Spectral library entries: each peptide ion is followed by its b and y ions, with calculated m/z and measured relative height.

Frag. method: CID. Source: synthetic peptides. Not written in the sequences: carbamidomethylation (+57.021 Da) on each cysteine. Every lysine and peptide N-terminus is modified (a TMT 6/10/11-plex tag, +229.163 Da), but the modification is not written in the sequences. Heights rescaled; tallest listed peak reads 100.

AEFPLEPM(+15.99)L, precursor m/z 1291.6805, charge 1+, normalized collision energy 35
> 376.190; 1 = y3
> 430.250; 6 = b2
> 577.318; 16 = b3
> 674.371; 3 = b4
> 715.370; 5 = y6
> 787.455; 13 = b5
> 862.438; 3 = y7
> 916.498; 100 = b6
> 1013.551; 2 = b7
> 1160.586; 4 = b8

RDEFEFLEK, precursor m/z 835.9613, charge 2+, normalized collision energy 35
> 376.276; 75 = y1
> 386.271; 30 = b1
> 453.730; 1 = b5++
> 501.298; 74 = b2
> 505.318; 31 = y2
> 527.264; 3 = b6++
> 583.806; 4 = b7++
> 585.816; 2 = y7++
> 618.402; 25 = y3
> 630.341; 26 = b3
> 648.327; 13 = b8++
> 765.471; 100 = y4
> 777.409; 16 = b4
> 894.513; 16 = y5
> 906.452; 80 = b5
> 1041.582; 87 = y6
> 1053.520; 16 = b6
> 1166.604; 28 = b7
> 1170.624; 87 = y7
> 1285.651; 75 = y8
> 1295.647; 100 = b8

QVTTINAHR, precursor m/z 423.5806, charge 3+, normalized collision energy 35
> 156.593; 2 = y2++
> 175.119; 22 = y1
> 249.133; 17 = y4++
> 305.675; 15 = y5++
> 312.178; 35 = y2
> 356.198; 11 = y6++
> 358.229; 7 = b1
> 383.215; 24 = y3
> 456.257; 4 = y8++
> 457.297; 22 = b2
> 497.258; 100 = y4
> 547.811; 11 = b8++
> 558.345; 17 = b3
> 610.342; 15 = y5
> 659.393; 48 = b4
> 711.390; 11 = y6
> 772.477; 9 = b5

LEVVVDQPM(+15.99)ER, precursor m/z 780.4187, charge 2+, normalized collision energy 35
> 343.254; 3 = b1
> 472.297; 11 = b2
> 548.250; 5 = y4
> 571.365; 9 = b3
> 670.434; 10 = b4
> 676.308; 62 = y5
> 769.502; 7 = b5
> 791.335; 2 = y6
> 884.529; 100 = b6
> 890.404; 4 = y7
> 989.472; 6 = y8
> 1012.588; 9 = b7
> 1088.541; 4 = y9
> 1217.583; 4 = y10
> 1385.718; 2 = b10

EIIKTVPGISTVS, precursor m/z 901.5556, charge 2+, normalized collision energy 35
> 359.213; 6 = b1
> 393.198; 2 = y4
> 472.297; 9 = b2
> 506.282; 2 = y5
> 563.304; 4 = y6
> 571.881; 46 = b6++
> 585.381; 7 = b3
> 620.407; 3 = b7++
> 648.918; 28 = b8++
> 660.356; 66 = y7
> 705.460; 47 = b9++
> 748.976; 27 = b10++
> 759.425; 5 = y8
> 799.500; 35 = b11++
> 849.034; 64 = b12++
> 860.472; 2 = y9
> 942.639; 13 = b4
> 1043.687; 25 = b5
> 1142.755; 100 = b6
> 1217.730; 5 = y10
> 1296.829; 3 = b8
> 1330.814; 3 = y11
> 1409.913; 4 = b9
> 1443.898; 3 = y12
> 1496.945; 1 = b10